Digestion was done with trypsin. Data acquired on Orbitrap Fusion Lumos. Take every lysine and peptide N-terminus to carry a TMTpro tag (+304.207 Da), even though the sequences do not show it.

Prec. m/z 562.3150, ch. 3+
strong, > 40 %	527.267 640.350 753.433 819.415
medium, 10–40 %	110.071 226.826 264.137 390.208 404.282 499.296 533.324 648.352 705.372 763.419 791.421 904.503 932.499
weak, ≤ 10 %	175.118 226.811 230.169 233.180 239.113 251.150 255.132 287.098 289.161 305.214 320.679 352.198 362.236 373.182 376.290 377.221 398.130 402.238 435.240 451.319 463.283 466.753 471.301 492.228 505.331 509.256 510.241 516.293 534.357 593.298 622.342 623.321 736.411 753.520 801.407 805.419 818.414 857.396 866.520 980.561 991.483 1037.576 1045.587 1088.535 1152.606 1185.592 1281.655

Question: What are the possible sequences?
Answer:
- VEN(deam)GNIILHTNR [99%]

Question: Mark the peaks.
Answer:
110.071 Imm-H
175.118 y1
239.113 int(HT)
251.150 int(LH)
255.132 y4-H2O(2+)
264.137 y4(2+)
287.098 int(N(deam)GN)
289.161 y2
305.214 tag ion
320.679 y5(2+)
352.198 int(LHT)
373.182 y3-NH3
376.290 a1
377.221 y6(2+)
390.208 y3
404.282 b1
505.331 a2
509.256 y4-H2O
510.241 y4-NH3
527.267 y4
533.324 b2
622.342 y5-H2O
623.321 y5-NH3
640.350 y5
648.352 b3
705.372 b4
736.411 y6-NH3
753.433 y6
791.421 a5
801.407 b5-H2O
819.415 b5
866.520 y7
904.503 a6
932.499 b6
980.561 y8
1037.576 y9
1045.587 b7
1152.606 y10
1281.655 y11

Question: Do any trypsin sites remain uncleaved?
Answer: No missed cleavages.